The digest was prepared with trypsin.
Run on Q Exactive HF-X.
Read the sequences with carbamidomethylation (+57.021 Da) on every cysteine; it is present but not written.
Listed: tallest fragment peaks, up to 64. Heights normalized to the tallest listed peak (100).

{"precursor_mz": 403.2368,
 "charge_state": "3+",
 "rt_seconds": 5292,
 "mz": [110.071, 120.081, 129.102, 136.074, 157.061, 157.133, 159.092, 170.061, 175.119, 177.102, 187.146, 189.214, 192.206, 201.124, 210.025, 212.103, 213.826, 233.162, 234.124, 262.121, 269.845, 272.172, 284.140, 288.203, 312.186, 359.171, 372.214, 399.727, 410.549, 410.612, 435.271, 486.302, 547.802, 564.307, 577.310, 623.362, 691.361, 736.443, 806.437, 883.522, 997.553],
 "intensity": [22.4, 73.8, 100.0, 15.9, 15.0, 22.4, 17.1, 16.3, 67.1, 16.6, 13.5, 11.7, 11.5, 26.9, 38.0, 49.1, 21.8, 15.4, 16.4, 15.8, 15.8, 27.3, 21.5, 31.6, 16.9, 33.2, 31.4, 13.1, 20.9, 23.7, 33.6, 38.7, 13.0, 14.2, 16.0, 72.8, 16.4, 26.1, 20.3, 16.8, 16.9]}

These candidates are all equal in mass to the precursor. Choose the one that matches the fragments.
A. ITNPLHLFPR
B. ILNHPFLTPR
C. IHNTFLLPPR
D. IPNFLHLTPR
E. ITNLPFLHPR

The peptide is IPNFLHLTPR (D). The b and y ions that match come to 3 for A, 4 for B, 3 for C, 9 for D and 3 for E.

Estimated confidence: 99%
Assigned peaks:
ion	m/z
immonium H	110.071
immonium F	120.081
y(1)	175.119
y(2)	272.172
y(5)²⁺	312.186
int. PNF	359.171
y(4)	486.302
y(9)²⁺	547.802
y(5)	623.362
y(6)	736.443
y(7)	883.522
y(8)	997.553